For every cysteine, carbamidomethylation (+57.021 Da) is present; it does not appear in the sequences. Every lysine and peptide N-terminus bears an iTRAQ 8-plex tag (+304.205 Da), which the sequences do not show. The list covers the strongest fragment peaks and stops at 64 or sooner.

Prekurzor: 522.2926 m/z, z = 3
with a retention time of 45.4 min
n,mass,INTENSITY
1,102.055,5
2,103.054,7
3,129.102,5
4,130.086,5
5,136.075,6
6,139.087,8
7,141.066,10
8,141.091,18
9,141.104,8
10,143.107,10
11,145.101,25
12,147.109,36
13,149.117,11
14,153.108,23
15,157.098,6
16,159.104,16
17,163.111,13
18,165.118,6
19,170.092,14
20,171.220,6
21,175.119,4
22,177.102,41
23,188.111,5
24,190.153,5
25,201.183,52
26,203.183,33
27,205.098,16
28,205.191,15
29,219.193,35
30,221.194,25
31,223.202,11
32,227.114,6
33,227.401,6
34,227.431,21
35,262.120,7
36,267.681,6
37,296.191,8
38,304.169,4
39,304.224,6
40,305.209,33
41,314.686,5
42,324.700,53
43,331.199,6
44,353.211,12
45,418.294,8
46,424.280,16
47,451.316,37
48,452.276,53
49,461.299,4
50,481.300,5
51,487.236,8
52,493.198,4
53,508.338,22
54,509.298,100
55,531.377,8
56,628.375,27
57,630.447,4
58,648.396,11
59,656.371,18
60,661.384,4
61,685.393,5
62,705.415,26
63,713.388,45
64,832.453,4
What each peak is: {"internal GT[-18.0106]": 141.066, "y3^2+": 296.191, "whole tag": 305.209, "y4^2+": 324.700, "y5^2+": 353.211, "a1": 424.280, "y1": 451.316, "b1": 452.276, "a2": 481.300, "y2": 508.338, "b2": 509.298, "a3": 628.375, "y4": 648.396, "b3": 656.371, "a4": 685.393, "y5": 705.415, "b4": 713.388}
Suggested sequence: FGFGFGGT[-18.0106]GK
Match confidence: good
Formula: C61[13C]14H109N17[15N]2O17
Precursor mass error: -6.4 ppm
Protein match: ATP-dependent RNA helicase (DDX1, A0A452E6Q6)
Species: Capra hircus
Precursor neutral mass: 1563.856 Da
Order not shown by the fragments: none

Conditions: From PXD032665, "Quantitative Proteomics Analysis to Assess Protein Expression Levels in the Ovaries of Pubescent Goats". The origin of the sample is Capra hircus. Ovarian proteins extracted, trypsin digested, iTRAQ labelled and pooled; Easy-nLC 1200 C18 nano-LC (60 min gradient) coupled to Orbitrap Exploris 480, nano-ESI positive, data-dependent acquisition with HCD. Sample conditions: strain: Anhui white goat; material: ovary; itraq mix: prepubertal and pubertal ovaries. Protease for the digest: trypsin.